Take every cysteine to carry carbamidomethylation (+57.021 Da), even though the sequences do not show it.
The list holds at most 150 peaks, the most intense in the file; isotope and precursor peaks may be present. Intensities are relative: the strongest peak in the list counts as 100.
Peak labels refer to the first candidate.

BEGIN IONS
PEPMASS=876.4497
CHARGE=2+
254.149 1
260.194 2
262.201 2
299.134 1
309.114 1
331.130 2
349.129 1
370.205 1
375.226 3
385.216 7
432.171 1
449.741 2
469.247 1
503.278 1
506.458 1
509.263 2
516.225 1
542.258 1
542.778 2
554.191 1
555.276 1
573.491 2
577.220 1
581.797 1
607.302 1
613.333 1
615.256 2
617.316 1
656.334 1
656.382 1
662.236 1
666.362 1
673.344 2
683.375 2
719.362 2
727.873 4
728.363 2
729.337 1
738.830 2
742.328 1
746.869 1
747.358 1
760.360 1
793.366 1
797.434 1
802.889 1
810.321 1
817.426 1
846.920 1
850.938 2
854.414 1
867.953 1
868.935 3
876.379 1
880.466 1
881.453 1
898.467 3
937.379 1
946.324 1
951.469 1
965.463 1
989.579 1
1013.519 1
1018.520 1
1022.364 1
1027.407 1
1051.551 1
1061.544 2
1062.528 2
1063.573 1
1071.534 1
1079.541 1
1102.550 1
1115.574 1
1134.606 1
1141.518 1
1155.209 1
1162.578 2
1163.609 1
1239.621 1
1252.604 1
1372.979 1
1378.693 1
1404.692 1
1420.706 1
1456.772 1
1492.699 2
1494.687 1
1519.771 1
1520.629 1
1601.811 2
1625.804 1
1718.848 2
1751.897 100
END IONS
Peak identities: 260.194 (y2 +LK), 375.226 (y3 +D), 503.278 (y4 +Q), 854.414 (y7 +YTS), 385.216 (b3 +RLD), 683.375 (b6 +INA), 797.434 (b7 +N), 898.467 (b8 +T), 449.741 (b8++), 1061.544 (b9 +Y), 1162.578 (b10 +T), 581.797 (b10++), 1492.699 (b13 +SQD), 746.869 (b13++), 673.344 (y6-H2O), 666.362 (b6-NH3), 880.466 (b8-H2O), 881.453 (b8-NH3), 867.953 (prec-NH3++)
Peptide: RLDINANTYTSQDLK (0.99)
Mods: none
Molecular formula: C74H122N22O27
Precursor error: -0.1 ppm
From protein: Nucleotide exchange factor SIL1 (Sil1, Q9EPK6)
Residues: 122-136
Taxon: Mus musculus
Stretches of unproven order: R1-D3, I4-A6, L14-K15

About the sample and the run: Sample species: Mus musculus. Sample details: material: sperm from caudal epididymis; time: 8 weeks old; multiplexed genotypes: Tmem232 knockout and wild type. The digest was prepared with trypsin. Data acquired on timsTOF Pro. Fragment peaks have been charge-reduced to 1+ wherever their charge could be determined.